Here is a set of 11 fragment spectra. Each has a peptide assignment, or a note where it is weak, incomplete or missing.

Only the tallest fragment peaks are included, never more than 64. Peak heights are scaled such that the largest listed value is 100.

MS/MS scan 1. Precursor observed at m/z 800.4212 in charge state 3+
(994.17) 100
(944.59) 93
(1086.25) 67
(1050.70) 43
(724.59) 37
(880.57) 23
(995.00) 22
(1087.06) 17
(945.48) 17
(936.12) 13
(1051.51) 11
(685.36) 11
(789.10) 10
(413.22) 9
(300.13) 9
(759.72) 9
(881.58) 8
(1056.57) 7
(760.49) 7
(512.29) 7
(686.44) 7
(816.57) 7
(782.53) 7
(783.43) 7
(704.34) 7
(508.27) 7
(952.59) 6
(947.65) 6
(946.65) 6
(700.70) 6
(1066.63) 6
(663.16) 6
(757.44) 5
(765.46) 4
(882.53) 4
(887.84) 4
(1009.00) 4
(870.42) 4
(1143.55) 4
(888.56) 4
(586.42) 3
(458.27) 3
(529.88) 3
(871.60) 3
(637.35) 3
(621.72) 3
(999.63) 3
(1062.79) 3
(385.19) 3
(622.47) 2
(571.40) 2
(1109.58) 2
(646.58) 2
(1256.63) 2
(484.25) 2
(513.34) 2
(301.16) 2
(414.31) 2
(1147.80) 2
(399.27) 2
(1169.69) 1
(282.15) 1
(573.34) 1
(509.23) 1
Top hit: DIALVQQLFEALC(cam)K(+4)EEPETR(+6) 0.99
Mods: carbamidomethylation on C13, a SILAC label on K14 and a heavy SILAC label on R20; Taxon: Homo sapiens
Ions assigned: 300.13 -> b3, 413.22 -> b4, 414.31 -> b4 iso1, 508.27 -> y4, 509.23 -> y4 iso1, 512.29 -> b5, 513.34 -> b5 iso1, 529.88 -> y8++, 586.42 -> y9++, 621.72 -> y10++, 637.35 -> y5, 724.59 -> y18+++, 759.72 -> y12++, 816.57 -> y13++, 880.57 -> y14++, 944.59 -> y15++, 994.17 -> y16++, 1050.70 -> y17++, 1086.25 -> y18++

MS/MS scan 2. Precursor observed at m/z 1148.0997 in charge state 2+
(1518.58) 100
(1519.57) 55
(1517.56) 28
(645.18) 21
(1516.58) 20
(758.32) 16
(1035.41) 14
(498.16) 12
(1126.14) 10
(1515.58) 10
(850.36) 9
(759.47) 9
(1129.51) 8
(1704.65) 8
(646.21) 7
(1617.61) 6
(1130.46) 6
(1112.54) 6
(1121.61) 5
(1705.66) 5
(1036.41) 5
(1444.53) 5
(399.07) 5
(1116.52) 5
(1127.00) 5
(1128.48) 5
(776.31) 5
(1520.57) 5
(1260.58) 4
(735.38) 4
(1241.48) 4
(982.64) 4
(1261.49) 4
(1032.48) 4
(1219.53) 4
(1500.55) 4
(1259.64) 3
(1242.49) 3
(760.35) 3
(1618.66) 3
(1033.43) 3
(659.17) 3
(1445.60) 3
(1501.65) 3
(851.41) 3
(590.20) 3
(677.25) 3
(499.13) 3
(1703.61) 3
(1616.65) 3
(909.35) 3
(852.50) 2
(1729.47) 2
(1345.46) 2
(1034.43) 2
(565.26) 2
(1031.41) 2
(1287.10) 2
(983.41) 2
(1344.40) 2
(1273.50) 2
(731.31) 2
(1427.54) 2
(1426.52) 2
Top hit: DDVFLSVPC(cam)ILGQNGISDLVK(+6) 0.90
Mods: carbamidomethylation on C9 and a heavy SILAC label on K21; Taxon: Homo sapiens
Ions assigned: 590.20 -> b5, 659.17 -> b6-H2O, 677.25 -> b6, 758.32 -> b7-H2O, 759.47 -> b7-H2O iso1, 776.31 -> b7, 1128.48 -> b10-H2O, 1241.48 -> b11-H2O, 1242.49 -> b11-H2O iso1, 1259.64 -> b11, 1426.52 -> b13-H2O, 1427.54 -> b13-NH3, 1444.53 -> b13, 1445.60 -> b13 iso1

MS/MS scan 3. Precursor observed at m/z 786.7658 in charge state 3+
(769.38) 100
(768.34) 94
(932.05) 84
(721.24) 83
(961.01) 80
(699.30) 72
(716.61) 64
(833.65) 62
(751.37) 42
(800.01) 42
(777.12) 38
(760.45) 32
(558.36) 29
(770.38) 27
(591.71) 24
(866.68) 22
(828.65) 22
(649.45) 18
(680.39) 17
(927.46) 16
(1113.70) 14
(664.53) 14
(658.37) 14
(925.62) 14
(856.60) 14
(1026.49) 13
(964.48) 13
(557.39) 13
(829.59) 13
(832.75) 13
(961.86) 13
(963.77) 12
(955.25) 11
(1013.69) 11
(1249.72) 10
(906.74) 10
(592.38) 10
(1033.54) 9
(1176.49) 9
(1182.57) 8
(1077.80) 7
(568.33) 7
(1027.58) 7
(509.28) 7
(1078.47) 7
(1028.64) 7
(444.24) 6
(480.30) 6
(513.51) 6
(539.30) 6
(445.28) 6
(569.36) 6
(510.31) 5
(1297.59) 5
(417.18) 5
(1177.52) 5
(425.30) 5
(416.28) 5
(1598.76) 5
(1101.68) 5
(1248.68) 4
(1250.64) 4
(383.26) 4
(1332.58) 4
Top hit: K(+4)AEVNTIPGFDGVVK(+4)DAEEAVR(+6) 0.99
Mods: a SILAC label on K1, a SILAC label on K15 and a heavy SILAC label on R22; Taxon: Homo sapiens
Ions assigned: 480.30 -> y4, 591.71 -> y11++, 649.45 -> y12++, 680.39 -> y6, 716.61 -> b14++, 751.37 -> y14++, 760.45 -> b7, 800.01 -> y15++, 856.60 -> y16++, 866.68 -> b17-H2O++, 927.46 -> y8, 955.25 -> y18-H2O++, 964.48 -> y18++, 1013.69 -> y19++, 1026.49 -> y9, 1027.58 -> y9 iso1, 1033.54 -> a10, 1078.47 -> y20++, 1113.70 -> y21++, 1176.49 -> b11, 1177.52 -> b11 iso1, 1182.57 -> y11, 1297.59 -> y12, 1332.58 -> b13, 1598.76 -> y15

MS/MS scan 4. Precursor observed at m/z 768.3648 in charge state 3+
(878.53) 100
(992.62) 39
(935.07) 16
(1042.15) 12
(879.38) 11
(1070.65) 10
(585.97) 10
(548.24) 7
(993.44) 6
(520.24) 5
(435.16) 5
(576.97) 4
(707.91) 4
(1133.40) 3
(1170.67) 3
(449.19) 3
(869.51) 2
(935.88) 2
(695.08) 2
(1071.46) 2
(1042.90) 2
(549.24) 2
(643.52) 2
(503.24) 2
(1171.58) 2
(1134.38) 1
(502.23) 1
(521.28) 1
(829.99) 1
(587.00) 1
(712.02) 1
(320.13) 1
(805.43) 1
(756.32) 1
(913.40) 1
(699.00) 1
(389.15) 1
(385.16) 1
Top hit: YGVDIPEDEN(deam)EKMFFLIDK 0.98
Mods: deamidation on N10; Taxon: Homo sapiens
Ions assigned: 435.16 -> b4, 520.24 -> a5, 548.24 -> b5, 549.24 -> b5 iso1, 576.97 -> y9-H2O++, 585.97 -> y9++, 695.08 -> y17+++, 707.91 -> y11++, 869.51 -> y14-H2O++, 878.53 -> y14++, 935.07 -> y15++, 992.62 -> y16++, 1042.15 -> y17++, 1070.65 -> y18++, 1133.40 -> b10, 1134.38 -> b10 iso1, 1170.67 -> y9, 1171.58 -> y9 iso1

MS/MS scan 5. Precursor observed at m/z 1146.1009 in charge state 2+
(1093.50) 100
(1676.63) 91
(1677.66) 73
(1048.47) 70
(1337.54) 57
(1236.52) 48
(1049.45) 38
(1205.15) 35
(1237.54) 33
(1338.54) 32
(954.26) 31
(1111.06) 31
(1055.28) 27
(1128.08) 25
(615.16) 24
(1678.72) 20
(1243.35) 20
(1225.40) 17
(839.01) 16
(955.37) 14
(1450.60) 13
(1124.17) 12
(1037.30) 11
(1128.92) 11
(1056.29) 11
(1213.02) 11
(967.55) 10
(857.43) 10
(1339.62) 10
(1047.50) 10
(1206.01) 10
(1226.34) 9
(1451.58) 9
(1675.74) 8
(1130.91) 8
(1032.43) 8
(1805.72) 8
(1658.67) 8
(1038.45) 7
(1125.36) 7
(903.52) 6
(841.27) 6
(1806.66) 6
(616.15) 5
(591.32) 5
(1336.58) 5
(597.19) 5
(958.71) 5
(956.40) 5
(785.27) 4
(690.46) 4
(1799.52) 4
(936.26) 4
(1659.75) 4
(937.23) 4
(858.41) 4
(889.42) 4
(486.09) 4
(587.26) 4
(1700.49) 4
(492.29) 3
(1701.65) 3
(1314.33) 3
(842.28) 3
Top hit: VEEQEPELTSTPNFVVEVIK(+4) 0.99
Mods: a SILAC label on K20; Taxon: Homo sapiens
Ions assigned: 486.09 -> b4, 492.29 -> y4, 591.32 -> y5, 597.19 -> b5-H2O, 615.16 -> b5, 616.15 -> b5 iso1, 690.46 -> y6, 839.01 -> y15++, 841.27 -> b7, 842.28 -> b7 iso1, 903.52 -> y16++, 936.26 -> b8-H2O, 954.26 -> b8, 955.37 -> b8 iso1, 967.55 -> y17++, 1037.30 -> b9-H2O, 1038.45 -> b9-H2O iso1, 1048.47 -> y9, 1049.45 -> y9 iso1, 1055.28 -> b9, 1056.29 -> b9 iso1, 1225.40 -> b11-H2O, 1236.52 -> y11, 1237.54 -> y11 iso1, 1243.35 -> b11, 1337.54 -> y12, 1338.54 -> y12 iso1, 1450.60 -> y13, 1451.58 -> y13 iso1, 1658.67 -> y15-H2O, 1676.63 -> y15, 1677.66 -> y15 iso1, 1700.49 -> b15, 1701.65 -> b15 iso1, 1805.72 -> y16, 1806.66 -> y16 iso1

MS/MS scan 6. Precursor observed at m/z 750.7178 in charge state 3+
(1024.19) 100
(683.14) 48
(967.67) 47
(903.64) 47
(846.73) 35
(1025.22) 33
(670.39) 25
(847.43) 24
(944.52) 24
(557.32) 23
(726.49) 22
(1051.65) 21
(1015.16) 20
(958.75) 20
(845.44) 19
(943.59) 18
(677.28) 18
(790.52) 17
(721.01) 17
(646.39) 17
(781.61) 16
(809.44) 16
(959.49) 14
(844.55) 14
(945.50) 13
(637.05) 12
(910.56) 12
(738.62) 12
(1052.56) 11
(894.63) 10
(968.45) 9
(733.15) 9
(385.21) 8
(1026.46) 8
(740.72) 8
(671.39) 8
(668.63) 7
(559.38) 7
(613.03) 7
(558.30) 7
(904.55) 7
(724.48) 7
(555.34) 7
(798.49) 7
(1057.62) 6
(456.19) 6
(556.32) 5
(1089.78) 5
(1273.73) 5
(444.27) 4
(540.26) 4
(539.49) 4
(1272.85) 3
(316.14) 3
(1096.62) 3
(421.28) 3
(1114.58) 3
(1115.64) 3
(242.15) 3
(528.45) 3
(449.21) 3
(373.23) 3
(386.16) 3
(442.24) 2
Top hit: unidentified

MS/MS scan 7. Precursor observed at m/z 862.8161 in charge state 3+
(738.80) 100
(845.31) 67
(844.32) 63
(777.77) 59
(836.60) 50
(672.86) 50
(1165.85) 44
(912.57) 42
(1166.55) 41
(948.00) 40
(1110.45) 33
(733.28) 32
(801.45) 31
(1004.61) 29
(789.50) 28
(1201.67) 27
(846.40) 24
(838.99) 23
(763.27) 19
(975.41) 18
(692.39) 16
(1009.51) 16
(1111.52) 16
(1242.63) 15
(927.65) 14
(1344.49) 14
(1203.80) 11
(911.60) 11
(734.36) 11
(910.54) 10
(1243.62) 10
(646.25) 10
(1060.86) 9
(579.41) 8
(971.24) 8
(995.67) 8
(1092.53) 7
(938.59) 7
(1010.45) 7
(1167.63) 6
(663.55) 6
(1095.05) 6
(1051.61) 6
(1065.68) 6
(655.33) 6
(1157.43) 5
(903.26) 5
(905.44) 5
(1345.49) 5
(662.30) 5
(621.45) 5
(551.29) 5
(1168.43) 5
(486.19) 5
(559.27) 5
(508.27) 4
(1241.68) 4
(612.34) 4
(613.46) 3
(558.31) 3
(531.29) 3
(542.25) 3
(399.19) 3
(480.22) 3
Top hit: ALAPLLLAFVTK(+4)PNSALESC(cam)SFAR(+6) 0.99
Mods: a SILAC label on K12, carbamidomethylation on C20 and a heavy SILAC label on R24; Taxon: Homo sapiens
Ions assigned: 399.19 -> y3, 486.19 -> y4, 551.29 -> a6, 579.41 -> b6, 646.25 -> y5, 672.86 -> y12++, 692.39 -> b7, 733.28 -> y6, 734.36 -> y6 iso1, 738.80 -> y13++, 763.27 -> b8, 777.77 -> y21+++, 789.50 -> y14++, 801.45 -> y22+++, 838.99 -> y15++, 910.54 -> b9, 912.57 -> y16++, 927.65 -> b18++, 948.00 -> y17++, 971.24 -> b19++, 975.41 -> y8, 1004.61 -> y18++, 1009.51 -> b10, 1010.45 -> b10 iso1, 1060.86 -> y19++, 1092.53 -> b11-H2O, 1110.45 -> b11, 1111.52 -> b11 iso1, 1165.85 -> y21++, 1201.67 -> y22++, 1203.80 -> b23++, 1242.63 -> b12, 1243.62 -> b12 iso1, 1344.49 -> y12, 1345.49 -> y12 iso1

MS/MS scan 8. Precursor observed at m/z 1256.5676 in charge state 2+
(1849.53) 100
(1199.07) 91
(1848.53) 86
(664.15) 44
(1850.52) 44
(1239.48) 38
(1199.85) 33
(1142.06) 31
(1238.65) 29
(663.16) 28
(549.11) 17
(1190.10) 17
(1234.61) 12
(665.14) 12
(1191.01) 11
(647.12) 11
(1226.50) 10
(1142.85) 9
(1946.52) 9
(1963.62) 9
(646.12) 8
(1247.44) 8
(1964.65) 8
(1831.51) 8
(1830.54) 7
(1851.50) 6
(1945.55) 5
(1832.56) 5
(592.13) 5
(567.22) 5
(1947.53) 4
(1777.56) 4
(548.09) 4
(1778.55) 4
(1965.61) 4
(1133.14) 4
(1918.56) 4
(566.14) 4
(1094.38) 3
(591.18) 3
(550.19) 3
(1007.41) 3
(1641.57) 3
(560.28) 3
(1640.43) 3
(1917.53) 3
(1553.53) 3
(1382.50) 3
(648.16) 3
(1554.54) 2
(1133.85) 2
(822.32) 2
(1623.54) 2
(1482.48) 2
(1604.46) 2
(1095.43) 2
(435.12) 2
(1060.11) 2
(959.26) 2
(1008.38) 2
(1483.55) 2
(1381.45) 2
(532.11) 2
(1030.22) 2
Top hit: N(deam)NYRN(deam)AHSATTWSGQYVGGAEAR 0.45; NN(deam)YRN(deam)AHSATTWSGQYVGGAEAR 0.30; N(deam)N(deam)YRNAHSATTWSGQYVGGAEAR 0.10; N(deam)NYRNAHSATTWSGQ(deam)YVGGAEAR 0.05
Taxon: Streptomyces avidinii
Ions assigned under the best match: 532.11 -> b4-NH3, 549.11 -> b4, 550.19 -> b4 iso1, 560.28 -> y6, 646.12 -> b5-H2O, 647.12 -> b5-NH3, 648.16 -> b5-NH3 iso1, 664.15 -> b5, 665.14 -> b5 iso1, 822.32 -> y8, 959.26 -> b8, 1007.41 -> y10, 1008.38 -> y10 iso1, 1030.22 -> b9, 1094.38 -> y11, 1095.43 -> y11 iso1, 1142.06 -> y21++, 1190.10 -> y22-H2O++, 1199.07 -> y22++, 1247.44 -> prec-H2O++, 1381.45 -> y13, 1482.48 -> y14, 1483.55 -> y14 iso1, 1553.53 -> y15, 1554.54 -> y15 iso1, 1623.54 -> y16-NH3, 1640.43 -> y16, 1641.57 -> y16 iso1, 1777.56 -> y17, 1778.55 -> y17 iso1, 1848.53 -> y18, 1849.53 -> y18 iso1, 1946.52 -> y19-NH3, 1947.53 -> y19-NH3 iso1, 1963.62 -> y19, 1964.65 -> y19 iso1

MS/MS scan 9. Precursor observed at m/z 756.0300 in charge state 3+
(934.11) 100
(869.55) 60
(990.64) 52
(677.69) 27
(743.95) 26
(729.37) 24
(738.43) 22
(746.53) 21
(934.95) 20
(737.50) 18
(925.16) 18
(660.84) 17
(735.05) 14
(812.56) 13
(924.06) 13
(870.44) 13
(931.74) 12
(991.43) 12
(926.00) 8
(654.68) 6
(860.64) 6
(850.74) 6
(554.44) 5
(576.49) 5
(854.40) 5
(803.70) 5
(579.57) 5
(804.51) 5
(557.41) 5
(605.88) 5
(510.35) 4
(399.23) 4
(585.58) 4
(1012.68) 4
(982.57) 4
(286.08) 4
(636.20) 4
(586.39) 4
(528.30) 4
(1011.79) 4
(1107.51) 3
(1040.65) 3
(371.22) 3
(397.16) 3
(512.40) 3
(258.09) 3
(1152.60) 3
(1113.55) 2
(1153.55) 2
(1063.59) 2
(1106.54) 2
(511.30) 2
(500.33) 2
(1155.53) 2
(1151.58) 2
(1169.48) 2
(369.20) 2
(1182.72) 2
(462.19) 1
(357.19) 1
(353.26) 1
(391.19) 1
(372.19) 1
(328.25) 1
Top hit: DGLLENQTPEFFQDVC(cam)KPK with an M+1 precursor 0.45; DGLLENQTPEFFQ(deam)DVC(cam)KPK 0.25; DGLLEN(deam)QTPEFFQDVC(cam)KPK 0.15
Taxon: Homo sapiens
Ions assigned under the best match: 258.09 -> a3, 286.08 -> b3, 399.23 -> b4, 510.35 -> b5-H2O, 528.30 -> b5, 660.84 -> y16+++, 729.37 -> y6-NH3, 746.53 -> y6, 812.56 -> y13++, 854.40 -> b8-NH3, 869.55 -> y14++, 925.16 -> y15-H2O++, 934.11 -> y15++, 990.64 -> y16++

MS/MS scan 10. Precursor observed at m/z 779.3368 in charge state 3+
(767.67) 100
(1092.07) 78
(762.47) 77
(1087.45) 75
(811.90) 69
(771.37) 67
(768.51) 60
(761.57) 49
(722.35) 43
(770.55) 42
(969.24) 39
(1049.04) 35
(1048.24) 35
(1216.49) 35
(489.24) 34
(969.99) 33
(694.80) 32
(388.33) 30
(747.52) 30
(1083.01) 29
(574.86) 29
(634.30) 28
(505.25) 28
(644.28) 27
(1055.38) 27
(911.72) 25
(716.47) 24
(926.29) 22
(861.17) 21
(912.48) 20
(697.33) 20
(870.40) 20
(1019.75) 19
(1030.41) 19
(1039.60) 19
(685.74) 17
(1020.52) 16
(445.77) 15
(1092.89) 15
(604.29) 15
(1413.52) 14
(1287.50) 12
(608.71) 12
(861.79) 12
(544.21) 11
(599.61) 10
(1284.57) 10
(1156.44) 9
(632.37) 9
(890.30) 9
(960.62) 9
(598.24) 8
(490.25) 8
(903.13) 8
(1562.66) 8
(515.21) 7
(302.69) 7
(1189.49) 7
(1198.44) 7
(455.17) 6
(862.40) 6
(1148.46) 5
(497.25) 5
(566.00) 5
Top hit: GPSGTDTVSGQSNSGNN(deam)GNN(deam)GKER 0.70; GPSGTDTVSGQSNSGNNGN(deam)N(deam)GKER 0.10
Taxon: Homo sapiens
Ions assigned under the best match: 302.69 -> y5++, 388.33 -> y7++, 445.77 -> y8++, 489.24 -> y4, 490.25 -> y4 iso1, 497.25 -> b6-H2O, 515.21 -> b6, 574.86 -> y11++, 598.24 -> b7-H2O, 604.29 -> y5, 697.33 -> b8-H2O, 767.67 -> y15++, 861.17 -> y17++, 890.30 -> y8, 911.72 -> y18++, 969.24 -> y19++, 1019.75 -> y20++, 1048.24 -> y21++, 1148.46 -> y11

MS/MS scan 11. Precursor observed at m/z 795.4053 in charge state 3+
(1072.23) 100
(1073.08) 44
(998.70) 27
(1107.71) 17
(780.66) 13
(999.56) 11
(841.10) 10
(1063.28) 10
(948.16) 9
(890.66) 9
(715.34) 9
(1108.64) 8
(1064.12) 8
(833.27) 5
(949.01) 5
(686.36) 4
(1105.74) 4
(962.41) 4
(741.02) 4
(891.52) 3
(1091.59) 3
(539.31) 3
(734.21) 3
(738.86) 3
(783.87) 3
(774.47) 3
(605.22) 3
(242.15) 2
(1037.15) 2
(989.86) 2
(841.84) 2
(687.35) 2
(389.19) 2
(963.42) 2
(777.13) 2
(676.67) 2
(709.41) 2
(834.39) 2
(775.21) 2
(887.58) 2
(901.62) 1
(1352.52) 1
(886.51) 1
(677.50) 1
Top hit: (cam)-LAFTDVSIKNFEEFFNLHR 0.85
Mods: carbamidomethylation on the N-terminus; Taxon: Homo sapiens
Ions assigned: 242.15 -> b2, 389.19 -> b3, 539.31 -> y4, 605.22 -> b5, 715.34 -> y17+++, 738.86 -> y18+++, 741.02 -> y11++, 833.27 -> y6, 834.39 -> y6 iso1, 841.10 -> y13++ or b14-H2O++, 890.66 -> y14++, 948.16 -> y15++, 962.41 -> y7, 963.42 -> y7 iso1, 998.70 -> y16++, 1037.15 -> b17++, 1063.28 -> y17-H2O++, 1072.23 -> y17++, 1091.59 -> y8, 1105.74 -> b18++, 1107.71 -> y18++

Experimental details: Sample source (organism): Homo sapiens. The study searches for cellular proteins that bind the interferon-induced antiviral protein MX2 in human 293T cells. Tagged MX2, MX1, the MX2 R11-13A mutant, GFP or GFP fused to the MX2 amino-terminal domain, or empty vector were over-expressed in cells labelled by 3-plex SILAC, affinity purified, pooled and compared by binding protein ratios. Enzyme: trypsin. Acquisition was done on LTQ Orbitrap Velos. Low-resolution MS/MS; allow 0.5 m/z on fragment masses.